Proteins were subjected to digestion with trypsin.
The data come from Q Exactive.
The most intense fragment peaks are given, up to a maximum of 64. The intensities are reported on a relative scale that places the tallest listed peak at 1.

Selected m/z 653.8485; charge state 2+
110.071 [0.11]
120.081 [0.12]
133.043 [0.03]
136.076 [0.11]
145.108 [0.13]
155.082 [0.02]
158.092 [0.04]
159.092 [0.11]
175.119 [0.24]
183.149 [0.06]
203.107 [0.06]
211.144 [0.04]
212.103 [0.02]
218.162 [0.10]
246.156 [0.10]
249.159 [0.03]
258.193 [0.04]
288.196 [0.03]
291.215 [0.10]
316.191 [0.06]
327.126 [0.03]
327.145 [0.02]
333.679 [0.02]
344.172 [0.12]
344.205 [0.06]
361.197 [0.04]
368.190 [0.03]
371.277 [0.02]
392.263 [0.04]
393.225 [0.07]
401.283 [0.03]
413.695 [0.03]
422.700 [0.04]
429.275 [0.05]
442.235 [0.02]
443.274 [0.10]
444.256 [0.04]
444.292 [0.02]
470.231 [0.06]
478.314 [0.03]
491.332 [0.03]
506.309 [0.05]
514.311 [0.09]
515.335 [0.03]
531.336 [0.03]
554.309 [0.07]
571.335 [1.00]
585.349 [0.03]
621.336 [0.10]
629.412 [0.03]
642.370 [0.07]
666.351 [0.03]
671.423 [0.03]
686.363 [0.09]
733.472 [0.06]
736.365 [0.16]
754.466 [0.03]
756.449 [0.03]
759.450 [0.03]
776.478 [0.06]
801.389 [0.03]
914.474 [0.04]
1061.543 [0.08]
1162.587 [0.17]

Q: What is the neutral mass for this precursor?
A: Result 1305.682 Da; calc: (m/z − 1.00728) × 2.

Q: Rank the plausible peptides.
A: (+144.10)-TFLDDPIWR, confident

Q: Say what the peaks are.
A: 120.081 (Imm-F) | 145.108 (whole tag) | 158.092 (y1-17) | 159.092 (Imm-W) | 175.119 (y1) | 183.149 (int(PI-28)) | 211.144 (int(PI)) | 218.162 (a1) | 246.156 (b1) | 344.172 (y2-17) | 361.197 (y2) | 393.225 (b2) | 478.314 (a3) | 506.309 (b3) | 554.309 (y4-17) | 571.335 (y4) | 621.336 (b4) | 686.363 (y5) | 736.365 (b5) | 801.389 (y6) | 914.474 (y7) | 1061.543 (y8)